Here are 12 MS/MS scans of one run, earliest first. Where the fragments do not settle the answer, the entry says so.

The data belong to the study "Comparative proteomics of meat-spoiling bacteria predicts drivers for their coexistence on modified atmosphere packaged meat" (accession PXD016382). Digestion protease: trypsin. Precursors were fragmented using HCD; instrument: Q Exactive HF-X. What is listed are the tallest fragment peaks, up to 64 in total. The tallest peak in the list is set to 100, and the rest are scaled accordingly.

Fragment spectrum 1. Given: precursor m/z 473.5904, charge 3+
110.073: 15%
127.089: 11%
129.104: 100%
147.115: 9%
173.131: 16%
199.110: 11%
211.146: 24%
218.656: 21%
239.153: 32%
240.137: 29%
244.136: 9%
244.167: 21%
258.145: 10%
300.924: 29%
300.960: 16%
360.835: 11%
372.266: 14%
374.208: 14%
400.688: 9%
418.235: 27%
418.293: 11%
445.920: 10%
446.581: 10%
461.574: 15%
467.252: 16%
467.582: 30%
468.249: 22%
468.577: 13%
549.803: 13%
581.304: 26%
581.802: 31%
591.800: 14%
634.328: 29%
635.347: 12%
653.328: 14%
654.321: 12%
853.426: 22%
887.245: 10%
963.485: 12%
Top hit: QKPTSEIM(+15.99)DKPK via the M+1 peak (very high)
Elemental formula: C60H104N16O21S; Theoretical neutral mass: 1416.7283 Da; Share of listed intensity explained: 52%; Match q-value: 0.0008; From protein: DEAD/DEAH box helicase (KII88_08825, A0AB35G1P2); Residues: 405-416; Stretches of unproven order: Q1-K2, P3-T4, S5-E6, M8-D9
Fragment ions: y1-H2O at 129.104, y1 at 147.115, b2-H2O at 239.153, b2-NH3 at 240.137, y2 at 244.167, y3 at 372.266, y6++ at 374.208, precursor-H2O+++ at 467.252, precursor-NH3+++ at 467.582, y10++ at 581.304, y10++ isotope at 581.802, y5 at 634.328, b6-H2O at 653.328, b6-NH3 at 654.321, y8 at 963.485

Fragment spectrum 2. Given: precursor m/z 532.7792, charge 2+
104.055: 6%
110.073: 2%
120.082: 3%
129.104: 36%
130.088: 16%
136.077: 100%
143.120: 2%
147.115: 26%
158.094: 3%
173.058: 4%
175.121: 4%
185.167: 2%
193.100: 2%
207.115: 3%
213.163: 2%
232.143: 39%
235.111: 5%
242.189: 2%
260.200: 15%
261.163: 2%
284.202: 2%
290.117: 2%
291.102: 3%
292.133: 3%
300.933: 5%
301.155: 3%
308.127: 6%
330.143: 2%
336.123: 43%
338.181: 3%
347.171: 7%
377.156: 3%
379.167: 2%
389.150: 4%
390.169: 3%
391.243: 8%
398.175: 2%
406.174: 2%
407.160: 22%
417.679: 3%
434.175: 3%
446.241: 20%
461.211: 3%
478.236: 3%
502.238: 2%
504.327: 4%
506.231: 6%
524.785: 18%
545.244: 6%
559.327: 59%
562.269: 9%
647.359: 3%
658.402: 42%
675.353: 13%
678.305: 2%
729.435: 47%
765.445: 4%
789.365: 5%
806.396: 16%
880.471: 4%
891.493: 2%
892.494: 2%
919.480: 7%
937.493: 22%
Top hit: DGYAVIVN(+0.98)GR (very high)
Elemental formula: C46H73N13O16; Theoretical neutral mass: 1063.5298 Da; Share of listed intensity explained: 61%; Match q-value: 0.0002; Stretches of unproven order: D1-G2
Fragment ions: immonium Y at 136.077, y1-NH3 at 158.094, b2 at 173.058, y1 at 175.121, int VI-CO at 185.167, int YA-CO at 207.115, int VI at 213.163, y2 at 232.143, int YA at 235.111, int AVI at 284.202, int GYA at 292.133, a3 at 308.127, y3-NH3 at 330.143, b3 at 336.123, y3 at 347.171, a4 at 379.167, b4-H2O at 389.150, b4 at 407.160, y4 at 446.241, a5 at 478.236, b5 at 506.231, y5 at 559.327, y6 at 658.402, y7 at 729.435, y8 at 892.494

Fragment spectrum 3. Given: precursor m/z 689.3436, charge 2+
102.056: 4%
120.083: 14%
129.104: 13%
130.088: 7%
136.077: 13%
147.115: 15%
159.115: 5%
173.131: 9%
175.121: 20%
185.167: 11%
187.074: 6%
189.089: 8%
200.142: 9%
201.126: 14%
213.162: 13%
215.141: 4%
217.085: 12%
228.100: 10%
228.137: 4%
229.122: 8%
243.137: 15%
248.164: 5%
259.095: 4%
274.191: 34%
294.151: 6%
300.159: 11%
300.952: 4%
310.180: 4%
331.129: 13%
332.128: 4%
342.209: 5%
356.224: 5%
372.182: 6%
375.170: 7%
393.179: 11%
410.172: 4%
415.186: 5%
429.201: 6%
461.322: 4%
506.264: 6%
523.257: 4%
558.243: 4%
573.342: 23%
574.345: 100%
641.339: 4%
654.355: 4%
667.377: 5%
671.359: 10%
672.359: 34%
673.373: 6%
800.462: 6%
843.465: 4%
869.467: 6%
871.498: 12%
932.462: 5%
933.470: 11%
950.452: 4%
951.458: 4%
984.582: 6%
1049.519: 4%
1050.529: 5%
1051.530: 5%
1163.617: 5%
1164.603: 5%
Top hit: SENIYQFTVM(+15.99)K via the M+2 peak (high)
Elemental formula: C61H94N14O20S; Theoretical neutral mass: 1374.6490 Da; Share of listed intensity explained: 20%; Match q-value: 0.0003; From protein: Glutathione peroxidase (KII88_05915, A0AB35FZM7); Residues: 2-12; Stretches of unproven order: S1-E2, Y5-Q6, F7-V9
Fragment ions: immonium E at 102.056, immonium F at 120.083, y1-H2O at 129.104, y1-NH3 at 130.088, immonium Y at 136.077, y1 at 147.115, a2 at 189.089, b2 at 217.085, y2 at 294.151, b3 at 331.129, y5 at 641.339, y7 at 932.462, y7 isotope at 933.470

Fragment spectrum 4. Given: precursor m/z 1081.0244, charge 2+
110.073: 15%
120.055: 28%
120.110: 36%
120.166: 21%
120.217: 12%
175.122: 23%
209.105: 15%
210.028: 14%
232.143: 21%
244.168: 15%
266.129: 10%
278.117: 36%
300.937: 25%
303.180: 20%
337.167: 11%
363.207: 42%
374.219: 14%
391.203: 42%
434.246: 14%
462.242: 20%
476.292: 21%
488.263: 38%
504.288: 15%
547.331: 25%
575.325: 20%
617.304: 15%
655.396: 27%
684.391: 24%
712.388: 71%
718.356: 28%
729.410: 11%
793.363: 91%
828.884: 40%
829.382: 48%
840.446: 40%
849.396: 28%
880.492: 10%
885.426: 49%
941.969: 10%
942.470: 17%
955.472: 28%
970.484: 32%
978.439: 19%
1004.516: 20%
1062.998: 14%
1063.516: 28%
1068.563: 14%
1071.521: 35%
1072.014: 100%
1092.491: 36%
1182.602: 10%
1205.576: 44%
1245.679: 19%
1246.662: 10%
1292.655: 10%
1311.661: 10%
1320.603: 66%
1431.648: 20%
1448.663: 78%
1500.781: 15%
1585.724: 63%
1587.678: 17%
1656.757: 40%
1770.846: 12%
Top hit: GYGILAHQDLNEMTENAAGR via the M+1 peak (very high)
Elemental formula: C90H142N28O32S; Theoretical neutral mass: 2159.0066 Da; Share of listed intensity explained: 78%; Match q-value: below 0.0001; From protein: Cysteine--tRNA ligase (cysS, A0AB35FZW8); Residues: 150-169; Stretches of unproven order: G1-Y2
Fragment ions: immonium H at 110.073, y1 at 175.122, int AH at 209.105, y2 at 232.143, int HQ at 266.129, b3 at 278.117, y3 at 303.180, int AHQ at 337.167, a4 at 363.207, y4 at 374.219, b4 at 391.203, a5 at 476.292, y5 at 488.263, b5 at 504.288, a6 at 547.331, b6 at 575.325, y6 at 617.304, a7 at 684.391, b7 at 712.388, y7 at 718.356, y14++ at 793.363, y15++ at 828.884, y15++ isotope at 829.382, b8 at 840.446, y8 at 849.396, y16++ at 885.426, y17++ at 941.969, y17++ isotope at 942.470, b9 at 955.472, y18++ at 970.484, y9 at 978.439, b10 at 1068.563, precursor-H2O++ at 1071.521, precursor-NH3++ at 1072.014, y10 at 1092.491, b11 at 1182.602, y11 at 1205.576, b12 at 1311.661, y12 at 1320.603, y13 at 1448.663, y14 at 1585.724, y15 at 1656.757

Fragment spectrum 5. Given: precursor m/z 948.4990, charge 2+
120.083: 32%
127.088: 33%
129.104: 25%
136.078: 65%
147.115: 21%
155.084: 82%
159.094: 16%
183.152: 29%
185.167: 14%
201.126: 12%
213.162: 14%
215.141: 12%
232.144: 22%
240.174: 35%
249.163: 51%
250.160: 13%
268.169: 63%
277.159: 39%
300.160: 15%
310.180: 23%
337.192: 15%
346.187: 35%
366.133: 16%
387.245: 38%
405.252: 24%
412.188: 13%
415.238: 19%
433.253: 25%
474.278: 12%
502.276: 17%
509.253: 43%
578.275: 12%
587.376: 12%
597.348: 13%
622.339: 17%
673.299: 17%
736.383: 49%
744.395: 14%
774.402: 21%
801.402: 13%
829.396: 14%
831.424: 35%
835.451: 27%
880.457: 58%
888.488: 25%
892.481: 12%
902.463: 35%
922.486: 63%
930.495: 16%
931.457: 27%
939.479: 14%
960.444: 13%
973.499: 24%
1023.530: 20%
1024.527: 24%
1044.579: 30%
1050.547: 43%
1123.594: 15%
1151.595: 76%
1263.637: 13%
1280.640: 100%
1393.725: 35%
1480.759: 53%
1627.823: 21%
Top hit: GPIFSIETQSVNLYNGR via the M+1 peak (very high)
Elemental formula: C84H131N23O27; Theoretical neutral mass: 1893.9585 Da; Share of listed intensity explained: 62%; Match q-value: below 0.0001; Stretches of unproven order: G1-P2, G16-R17
Fragment ions: immonium F at 120.083, a2 at 127.088, immonium Y at 136.078, b2 at 155.084, int SI at 201.126, y2 at 232.144, a3 at 240.174, int LY-CO at 249.163, b3-H2O at 250.160, b3 at 268.169, int LY at 277.159, y3 at 346.187, a4 at 387.245, b4 at 415.238, a5 at 474.278, b5 at 502.276, y4 at 509.253, b6-H2O at 597.348, y5 at 622.339, y6 at 736.383, b7 at 744.395, y7 at 835.451, y8 at 922.486, precursor-NH3++ at 939.479, y9 at 1050.547, y10 at 1151.595, y11 at 1280.640, y12 at 1393.725, y13 at 1480.759, y14 at 1627.823

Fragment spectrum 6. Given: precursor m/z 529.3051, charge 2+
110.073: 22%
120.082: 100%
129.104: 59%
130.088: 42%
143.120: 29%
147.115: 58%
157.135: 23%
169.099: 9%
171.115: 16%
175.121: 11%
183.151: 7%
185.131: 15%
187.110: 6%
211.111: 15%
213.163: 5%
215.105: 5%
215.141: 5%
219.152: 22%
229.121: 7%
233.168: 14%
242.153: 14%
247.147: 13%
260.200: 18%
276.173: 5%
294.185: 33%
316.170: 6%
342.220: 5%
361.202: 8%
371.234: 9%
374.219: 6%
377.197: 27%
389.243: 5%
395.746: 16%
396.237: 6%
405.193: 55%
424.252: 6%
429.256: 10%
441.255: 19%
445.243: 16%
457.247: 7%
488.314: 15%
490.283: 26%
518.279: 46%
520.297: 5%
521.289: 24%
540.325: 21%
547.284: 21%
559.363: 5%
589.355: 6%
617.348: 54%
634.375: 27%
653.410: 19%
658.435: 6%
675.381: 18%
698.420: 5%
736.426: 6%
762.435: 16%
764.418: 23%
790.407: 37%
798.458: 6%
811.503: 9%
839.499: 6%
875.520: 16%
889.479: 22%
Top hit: LN(-17.03)GHIVFFK (moderate)
Fragment ions: immonium H at 110.073, immonium F at 120.082, y1-H2O at 129.104, y1-NH3 at 130.088, y1 at 147.115, b2 at 211.111, int IV at 213.163, int VF-CO at 219.152, int VF at 247.147, y2-H2O at 276.173, y2 at 294.185, a4 at 377.197, b4 at 405.193, y7++ at 424.252, y3 at 441.255, a5 at 490.283, b5 at 518.279, precursor-H2O++ at 520.297, y4 at 540.325, a6 at 589.355, b6 at 617.348, y5 at 653.410, a7 at 736.426, b7 at 764.418

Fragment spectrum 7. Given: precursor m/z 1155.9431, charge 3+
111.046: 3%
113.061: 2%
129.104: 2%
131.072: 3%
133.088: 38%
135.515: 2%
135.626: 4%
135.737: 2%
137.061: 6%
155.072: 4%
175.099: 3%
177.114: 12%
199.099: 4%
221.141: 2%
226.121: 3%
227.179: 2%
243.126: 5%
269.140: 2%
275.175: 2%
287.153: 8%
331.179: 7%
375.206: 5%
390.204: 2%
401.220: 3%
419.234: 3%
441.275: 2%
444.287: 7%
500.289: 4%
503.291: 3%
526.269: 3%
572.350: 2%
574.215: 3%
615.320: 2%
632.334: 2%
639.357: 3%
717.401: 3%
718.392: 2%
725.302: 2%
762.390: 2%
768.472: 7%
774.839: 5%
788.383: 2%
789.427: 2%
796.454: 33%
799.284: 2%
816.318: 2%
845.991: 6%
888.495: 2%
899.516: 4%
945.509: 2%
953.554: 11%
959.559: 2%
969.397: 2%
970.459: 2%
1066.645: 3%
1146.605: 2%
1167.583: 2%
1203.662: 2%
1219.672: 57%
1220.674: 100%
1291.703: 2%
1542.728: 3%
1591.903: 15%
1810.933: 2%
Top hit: SENNENQGLGYDQVLLVPGASNVLPHTVSLATK via the M+1 peak (low)
Fragment ions: y1-H2O at 129.104, b5 at 574.215, y16++ at 796.454, b7 at 816.318, y17++ at 845.991, y9 at 953.554, b9-NH3 at 969.397, y10 at 1066.645, y16 at 1591.903

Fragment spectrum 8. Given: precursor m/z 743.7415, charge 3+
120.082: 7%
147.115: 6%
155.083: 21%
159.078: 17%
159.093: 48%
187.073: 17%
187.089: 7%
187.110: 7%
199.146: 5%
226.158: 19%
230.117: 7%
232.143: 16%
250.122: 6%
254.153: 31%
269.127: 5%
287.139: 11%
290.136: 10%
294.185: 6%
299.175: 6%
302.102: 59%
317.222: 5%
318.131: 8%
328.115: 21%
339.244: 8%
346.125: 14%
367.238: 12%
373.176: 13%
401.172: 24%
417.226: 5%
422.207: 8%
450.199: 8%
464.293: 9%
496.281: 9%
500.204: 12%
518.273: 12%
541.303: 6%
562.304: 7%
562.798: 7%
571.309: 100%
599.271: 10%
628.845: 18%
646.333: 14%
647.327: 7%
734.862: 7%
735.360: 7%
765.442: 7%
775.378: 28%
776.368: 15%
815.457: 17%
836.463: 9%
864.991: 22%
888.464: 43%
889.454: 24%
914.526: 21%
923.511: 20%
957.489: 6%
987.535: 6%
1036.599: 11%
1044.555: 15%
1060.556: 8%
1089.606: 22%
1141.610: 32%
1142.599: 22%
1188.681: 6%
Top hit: DADVVVAQLEVPKEAVEAAFK via the M+1 peak (high)
Elemental formula: C100H162N24O33; Theoretical neutral mass: 2227.1736 Da; Share of listed intensity explained: 29%; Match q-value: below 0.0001; Stretches of unproven order: D1-A2, A7-E10, P12-A19
Fragment ions: immonium F at 120.082, y1 at 147.115, a2 at 159.078, b2 at 187.073, y2 at 294.185, int VAQ at 299.175, b3 at 302.102, a4 at 373.176, b4 at 401.172, y15++ at 815.457, y16++ at 864.991, b17-NH3++ at 888.464, y17++ at 914.526, y10 at 1089.606, y11 at 1188.681

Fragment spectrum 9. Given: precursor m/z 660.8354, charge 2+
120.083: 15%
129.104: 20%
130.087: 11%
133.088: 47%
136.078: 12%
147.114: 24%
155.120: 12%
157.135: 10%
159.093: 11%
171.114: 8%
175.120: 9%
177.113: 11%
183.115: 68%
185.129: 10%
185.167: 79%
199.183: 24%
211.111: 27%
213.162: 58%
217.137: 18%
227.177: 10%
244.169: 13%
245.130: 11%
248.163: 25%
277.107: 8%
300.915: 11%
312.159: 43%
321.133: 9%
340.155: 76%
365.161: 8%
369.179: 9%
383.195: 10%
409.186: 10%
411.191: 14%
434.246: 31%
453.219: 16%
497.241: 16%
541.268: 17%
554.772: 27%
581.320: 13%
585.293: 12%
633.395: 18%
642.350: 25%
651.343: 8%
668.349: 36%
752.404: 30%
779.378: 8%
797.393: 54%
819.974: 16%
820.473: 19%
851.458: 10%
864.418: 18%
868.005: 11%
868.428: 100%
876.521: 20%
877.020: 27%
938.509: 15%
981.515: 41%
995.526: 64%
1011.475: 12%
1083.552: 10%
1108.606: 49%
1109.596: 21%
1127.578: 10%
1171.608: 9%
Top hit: N(-17.03)LEIAESFWTK (moderate)
Fragment ions: immonium F at 120.083, y1-H2O at 129.104, y1-NH3 at 130.087, y1 at 147.114, immonium W at 159.093, a2 at 183.115, b2 at 211.111, y2 at 248.163, a3 at 312.159, b3 at 340.155, y3 at 434.246, y4 at 581.320, y5 at 668.349, y6-H2O at 779.378, y6 at 797.393, y7 at 868.428, y8 at 981.515

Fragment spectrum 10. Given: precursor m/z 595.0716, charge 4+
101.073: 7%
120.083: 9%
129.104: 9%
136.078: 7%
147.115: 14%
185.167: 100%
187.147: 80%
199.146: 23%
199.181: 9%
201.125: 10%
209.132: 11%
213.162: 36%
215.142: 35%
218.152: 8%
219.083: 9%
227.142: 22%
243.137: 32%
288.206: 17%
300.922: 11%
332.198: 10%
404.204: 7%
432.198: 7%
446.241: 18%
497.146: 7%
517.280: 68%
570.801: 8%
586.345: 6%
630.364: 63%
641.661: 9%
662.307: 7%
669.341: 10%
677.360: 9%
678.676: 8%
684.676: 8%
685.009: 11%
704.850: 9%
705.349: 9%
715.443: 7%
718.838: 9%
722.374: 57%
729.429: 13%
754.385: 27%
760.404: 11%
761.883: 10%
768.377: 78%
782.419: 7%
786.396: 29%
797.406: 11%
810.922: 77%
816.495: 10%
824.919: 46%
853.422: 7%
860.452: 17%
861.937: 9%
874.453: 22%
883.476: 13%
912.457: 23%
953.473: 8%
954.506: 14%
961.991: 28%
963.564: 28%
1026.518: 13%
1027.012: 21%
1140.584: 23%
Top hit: VIIEVTEAAEQTVGGIVLANNAK and a calcium ion in place of two protons (+37.947 Da), position not fixed by the fragments (high)
Fragment ions: immonium Q at 101.073, y1-H2O at 129.104, y1 at 147.115, a2 at 185.167, y2-NH3 at 201.125, b2 at 213.162, y2 at 218.152, y3 at 332.198, y4 at 446.241, y5 at 517.280, y6 at 630.364, y7 at 729.429, y15++ at 761.883, y16++ at 797.406, y17-NH3++ at 853.422, y17++ at 861.937, y18++ at 912.457, y19-NH3++ at 953.473, y19++ at 961.991, y20++ at 1026.518, y20++ isotope at 1027.012

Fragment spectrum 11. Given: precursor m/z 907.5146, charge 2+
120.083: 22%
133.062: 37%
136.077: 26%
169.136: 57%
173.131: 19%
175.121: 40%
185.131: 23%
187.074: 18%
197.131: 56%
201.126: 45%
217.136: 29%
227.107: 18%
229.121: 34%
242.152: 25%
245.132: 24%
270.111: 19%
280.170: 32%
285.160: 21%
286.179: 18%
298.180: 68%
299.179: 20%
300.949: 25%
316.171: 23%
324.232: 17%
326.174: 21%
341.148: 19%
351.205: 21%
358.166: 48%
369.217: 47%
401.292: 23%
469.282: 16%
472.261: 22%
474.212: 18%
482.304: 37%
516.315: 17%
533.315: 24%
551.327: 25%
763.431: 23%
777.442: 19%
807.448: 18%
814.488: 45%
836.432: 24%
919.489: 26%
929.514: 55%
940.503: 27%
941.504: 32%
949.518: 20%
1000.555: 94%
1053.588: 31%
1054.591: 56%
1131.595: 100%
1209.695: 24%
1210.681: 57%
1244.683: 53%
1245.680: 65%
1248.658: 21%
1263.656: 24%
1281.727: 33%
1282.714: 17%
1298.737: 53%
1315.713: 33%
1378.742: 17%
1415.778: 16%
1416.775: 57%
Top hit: SLPVTALMADAQVDIIR via the M+1 peak (very high)
Elemental formula: C79H137N21O25S; Theoretical neutral mass: 1811.9815 Da; Share of listed intensity explained: 42%; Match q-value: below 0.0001; From protein: Hydroxyethylthiazole kinase (thiM, A0AB35FYG4); Residues: 97-113; Stretches of unproven order: S1-L2, A11-D14
Fragment ions: a2 at 173.131, y1 at 175.121, b2 at 201.126, b3-H2O at 280.170, int TAL at 286.179, b3 at 298.180, int ALM at 316.171, int PVTA at 369.217, y3 at 401.292, int PVTAL at 482.304, b6-H2O at 551.327, y7 at 814.488, y8 at 929.514, y9 at 1000.555, y10 at 1131.595, y11 at 1244.683, y11 isotope at 1245.680, y12 at 1315.713, y13 at 1416.775

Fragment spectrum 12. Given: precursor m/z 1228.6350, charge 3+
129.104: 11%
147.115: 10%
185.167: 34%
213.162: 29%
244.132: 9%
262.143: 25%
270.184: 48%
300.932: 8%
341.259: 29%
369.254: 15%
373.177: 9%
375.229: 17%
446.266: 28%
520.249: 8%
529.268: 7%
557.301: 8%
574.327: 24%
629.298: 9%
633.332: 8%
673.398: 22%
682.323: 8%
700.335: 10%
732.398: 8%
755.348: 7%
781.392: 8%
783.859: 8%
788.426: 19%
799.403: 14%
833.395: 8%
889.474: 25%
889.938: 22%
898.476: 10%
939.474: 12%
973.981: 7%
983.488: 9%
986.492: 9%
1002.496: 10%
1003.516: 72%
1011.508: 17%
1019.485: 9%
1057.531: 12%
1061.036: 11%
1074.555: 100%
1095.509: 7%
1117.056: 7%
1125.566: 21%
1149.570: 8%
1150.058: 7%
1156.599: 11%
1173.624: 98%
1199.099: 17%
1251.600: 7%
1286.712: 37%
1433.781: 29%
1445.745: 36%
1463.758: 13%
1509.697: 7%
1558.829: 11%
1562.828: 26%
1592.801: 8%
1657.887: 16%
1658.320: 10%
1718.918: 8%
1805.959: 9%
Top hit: VIGVGGGGSNAVNHMIEEGVSGVEFIVANTDVQALDK via the M+1 peak (very high)
Elemental formula: C158H256N44O55S; Theoretical neutral mass: 3681.8308 Da; Share of listed intensity explained: 83%; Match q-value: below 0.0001; Stretches of unproven order: V1-I2, G5-I16, E18-G19
Fragment ions: y1-H2O at 129.104, y1 at 147.115, a2 at 185.167, b2 at 213.162, y2-H2O at 244.132, y2 at 262.143, b3 at 270.184, a4 at 341.259, b4 at 369.254, int EGVS at 373.177, y3 at 375.229, y4 at 446.266, y10-NH3++ at 529.268, y5-NH3 at 557.301, y5 at 574.327, y6 at 673.398, b10-NH3 at 781.392, y7 at 788.426, y8 at 889.474, b19++ at 889.938, b20++ at 939.474, b21-H2O++ at 973.981, y9-NH3 at 986.492, b22-H2O++ at 1002.496, y9 at 1003.516, b22++ at 1011.508, y10-NH3 at 1057.531, b23++ at 1061.036, y10 at 1074.555, b24-NH3++ at 1117.056, b24++ at 1125.566, y11-NH3 at 1156.599, y11 at 1173.624, b25++ at 1199.099, y12 at 1286.712, y13 at 1433.781, b16-H2O at 1445.745, b16 at 1463.758, y14 at 1562.828, b17 at 1592.801, y16 at 1718.918, y17 at 1805.959